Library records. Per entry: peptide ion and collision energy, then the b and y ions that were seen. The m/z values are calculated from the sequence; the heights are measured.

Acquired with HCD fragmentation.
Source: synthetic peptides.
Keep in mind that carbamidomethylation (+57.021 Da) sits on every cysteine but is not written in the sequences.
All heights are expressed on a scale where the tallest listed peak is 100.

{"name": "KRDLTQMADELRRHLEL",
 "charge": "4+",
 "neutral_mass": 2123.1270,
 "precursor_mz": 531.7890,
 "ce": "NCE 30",
 "peaks": [[132.102, 7, "y1"], [307.685, 11, "b5^2"], [371.714, 11, "b6^2"], [400.230, 7, "b3"], [437.234, 4, "b7^2"], [468.791, 39, "y7^2"], [504.265, 7, "y12^3"], [513.314, 4, "b4"], [530.266, 11, "b9^2"], [533.312, 25, "y8^2"], [590.825, 18, "y9^2"], [594.788, 11, "b10^2"], [614.362, 4, "b5"], [626.344, 75, "y10^2"], [666.018, 4, "y16^3"], [691.864, 100, "y11^2"], [742.421, 4, "b6"], [755.893, 32, "y12^2"], [806.417, 4, "y13^2"]]}

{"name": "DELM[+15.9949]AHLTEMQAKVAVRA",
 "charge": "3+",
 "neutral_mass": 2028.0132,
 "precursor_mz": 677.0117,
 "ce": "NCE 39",
 "peaks": [[245.077, 86, "b2"], [246.156, 7, "y2"], [345.224, 17, "y3"], [358.161, 27, "b3"], [416.262, 56, "y4"], [487.284, 11, "y9^2"], [505.196, 5, "b4"], [515.330, 100, "y5"], [551.805, 4, "y10^2"], [602.329, 12, "y11^2"], [643.425, 58, "y6"], [658.871, 11, "y12^2"], [713.292, 6, "b6"], [714.462, 61, "y7"], [727.401, 16, "y13^2"], [762.919, 6, "y14^2"], [826.376, 6, "b7"], [842.521, 28, "y8"], [927.424, 5, "b8"], [973.561, 13, "y9"], [1056.467, 12, "b9"], [1102.604, 14, "y10"], [1203.651, 21, "y11"], [1316.735, 9, "y12"]]}

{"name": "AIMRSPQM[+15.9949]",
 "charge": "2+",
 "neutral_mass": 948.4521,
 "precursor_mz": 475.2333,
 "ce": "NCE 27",
 "peaks": [[166.053, 38, "y1"], [185.128, 23, "b2"], [294.112, 2, "y2"], [383.173, 3, "y6^2"], [391.165, 6, "y3"], [392.710, 2, "b7^2"], [439.715, 5, "y7^2"], [472.270, 9, "b4"], [478.197, 5, "y4"], [559.302, 10, "b5"], [634.298, 16, "y5"], [656.355, 2, "b6"], [765.338, 100, "y6"], [784.413, 40, "b7"], [878.422, 2, "y7"]]}

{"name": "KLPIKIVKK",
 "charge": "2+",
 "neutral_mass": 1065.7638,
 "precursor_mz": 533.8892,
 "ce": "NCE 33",
 "peaks": [[147.113, 13, "y1"], [242.186, 16, "b2"], [275.208, 5, "y2"], [339.239, 11, "b3"], [374.276, 3, "y3"], [413.300, 51, "y7^2"], [452.323, 19, "b4"], [469.842, 4, "y8^2"], [487.360, 5, "y4"], [615.455, 15, "y5"], [728.539, 4, "y6"], [792.571, 3, "b7"], [825.592, 100, "y7"], [920.666, 2, "b8"], [938.676, 9, "y8"]]}

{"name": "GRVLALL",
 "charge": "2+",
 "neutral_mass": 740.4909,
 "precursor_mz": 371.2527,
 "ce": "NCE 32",
 "peaks": [[132.102, 41, "y1"], [214.130, 5, "b2"], [245.186, 5, "y2"], [313.198, 4, "b3"], [426.282, 16, "b4"], [497.319, 100, "b5"], [610.404, 35, "b6"]]}

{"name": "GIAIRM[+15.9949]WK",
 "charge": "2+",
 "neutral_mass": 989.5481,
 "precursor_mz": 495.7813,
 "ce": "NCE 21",
 "peaks": [[147.113, 21, "y1"], [171.113, 35, "b2"], [242.150, 23, "b3"], [333.192, 5, "y2"], [375.210, 12, "y5^2"], [410.729, 100, "y6^2"], [467.271, 13, "y7^2"], [511.335, 5, "b5"], [636.329, 22, "y4"], [658.370, 6, "b6"], [749.413, 20, "y5"], [820.450, 71, "y6"], [844.450, 40, "b7"]]}

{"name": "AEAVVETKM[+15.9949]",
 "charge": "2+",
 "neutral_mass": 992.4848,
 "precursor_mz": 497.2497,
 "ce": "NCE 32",
 "peaks": [[166.053, 22, "y1"], [201.087, 100, "b2"], [272.124, 73, "b3"], [294.148, 23, "y2"], [312.157, 4, "y5^2"], [361.691, 2, "y6^2"], [371.193, 11, "b4"], [395.196, 42, "y3"], [524.238, 27, "y4"], [623.307, 56, "y5"], [722.375, 16, "y6"], [793.412, 26, "y7"]]}

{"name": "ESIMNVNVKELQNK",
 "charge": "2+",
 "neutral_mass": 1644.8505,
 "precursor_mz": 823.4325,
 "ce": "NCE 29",
 "peaks": [[147.113, 14, "y1"], [217.082, 37, "b2"], [261.156, 46, "y2"], [330.166, 65, "b3"], [389.214, 13, "y3"], [502.298, 43, "y4"], [575.249, 7, "b5"], [593.333, 30, "y10^2"], [631.341, 42, "y5"], [658.853, 69, "y11^2"], [674.318, 27, "b6"], [715.395, 34, "y12^2"], [758.911, 13, "y13^2"], [759.436, 71, "y6"], [788.361, 10, "b7"], [858.504, 15, "y7"], [972.547, 100, "y8"], [1071.616, 51, "y9"], [1185.659, 81, "y10"], [1257.651, 10, "b11"], [1316.699, 54, "y11"]]}